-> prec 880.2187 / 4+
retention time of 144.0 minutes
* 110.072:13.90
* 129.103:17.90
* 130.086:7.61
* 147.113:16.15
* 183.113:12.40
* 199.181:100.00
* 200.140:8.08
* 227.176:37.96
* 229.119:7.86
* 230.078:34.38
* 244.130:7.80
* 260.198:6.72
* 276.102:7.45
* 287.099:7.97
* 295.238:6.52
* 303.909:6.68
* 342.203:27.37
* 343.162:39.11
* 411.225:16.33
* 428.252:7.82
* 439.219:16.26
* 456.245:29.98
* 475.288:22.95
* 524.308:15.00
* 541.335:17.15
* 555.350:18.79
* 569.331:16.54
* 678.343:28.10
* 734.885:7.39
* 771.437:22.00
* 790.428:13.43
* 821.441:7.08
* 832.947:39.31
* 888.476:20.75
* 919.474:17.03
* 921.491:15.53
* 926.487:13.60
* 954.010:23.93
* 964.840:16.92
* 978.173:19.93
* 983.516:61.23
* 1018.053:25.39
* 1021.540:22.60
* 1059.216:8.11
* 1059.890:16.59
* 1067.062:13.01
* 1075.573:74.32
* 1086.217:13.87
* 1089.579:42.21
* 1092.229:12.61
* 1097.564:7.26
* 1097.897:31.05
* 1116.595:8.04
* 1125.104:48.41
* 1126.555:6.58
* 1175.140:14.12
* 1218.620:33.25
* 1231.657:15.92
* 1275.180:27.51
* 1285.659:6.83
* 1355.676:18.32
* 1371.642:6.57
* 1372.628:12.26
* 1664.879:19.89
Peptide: LLDNLGNDLSNVVDKLEPVLHEGLETVDNTLK via the M+1 peak (confidence 80%); or LLDNLGN[Deamidated]DLSNVVDKLEPVLHEGLETVDNTLK (confidence 10%)
Species: Homo sapiens | Neutral mass: 3516.846 Da (M+1 peak)
Fragment annotation for the leading candidate: 110.072 [immonium H], 129.103 [y1-H2O], 130.086 [y1-NH3], 147.113 [y1], 199.181 [a2], 227.176 [b2], 229.119 [internal LD], 230.078 [internal DN], 244.130 [internal DK], 260.198 [y2], 287.099 [internal GND], 342.203 [b3], 343.162 [internal LDN], 428.252 [a4], 439.219 [b4-NH3], 456.245 [b4], 475.288 [y4], 541.335 [a5], 569.331 [b5], 678.343 [y12^2+], 734.885 [y13^2+], 790.428 [y7], 821.441 [y22^3+], 832.947 [y15^2+], 919.474 [y8], 926.487 [y25^3+], 954.010 [y17^2+], 983.516 [y27^3+], 1018.053 [y18^2+], 1059.216 [y29^3+], 1067.062 [y19-NH3^2+], 1075.573 [y19^2+], 1089.579 [y10], 1097.564 [y30^3+], 1097.897 [y30^3+ isotope], 1116.595 [y20-NH3^2+], 1125.104 [y20^2+], 1218.620 [y11], 1231.657 [y22^2+], 1275.180 [y23^2+], 1355.676 [y12], 1664.879 [y15]

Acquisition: Material from Homo sapiens was analysed. Conditions of this sample: material: stimulated saliva; extract: LysC and trypsin digest; method: nano-LC C18 reversed phase, Q Exactive HF, top12 DDA HCD. Precursors were fragmented using HCD.